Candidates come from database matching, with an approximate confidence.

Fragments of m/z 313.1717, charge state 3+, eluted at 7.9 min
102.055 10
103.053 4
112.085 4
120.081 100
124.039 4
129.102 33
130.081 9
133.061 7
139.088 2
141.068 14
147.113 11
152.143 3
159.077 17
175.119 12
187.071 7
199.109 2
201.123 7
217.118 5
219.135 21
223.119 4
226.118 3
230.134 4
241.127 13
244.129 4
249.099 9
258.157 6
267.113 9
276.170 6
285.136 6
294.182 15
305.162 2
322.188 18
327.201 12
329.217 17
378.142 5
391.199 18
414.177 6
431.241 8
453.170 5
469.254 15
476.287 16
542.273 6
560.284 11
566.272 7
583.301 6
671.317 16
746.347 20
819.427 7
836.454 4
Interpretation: TRPNFFR
P(correct): 99%
Molecular formula: C43H64N14O10
Calculated mass: 936.4930 Da
Mass error: +0.3 ppm
Share of listed intensity explained: 35%
Backbone bonds with an ion: 6 of 6
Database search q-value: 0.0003
Observed mass: 936.493 Da
Annotation:
* 175.119 = y1
* 322.188 = y2
* 583.301 = y4
* 836.454 = y6
* 258.157 = b2
* 469.254 = b4
* 305.162 = y2-NH3
* 566.272 = y4-NH3
* 819.427 = y6-NH3
* 241.127 = b2-NH3
* 120.081 = imm(F)

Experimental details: Proteolysis was carried out with trypsin.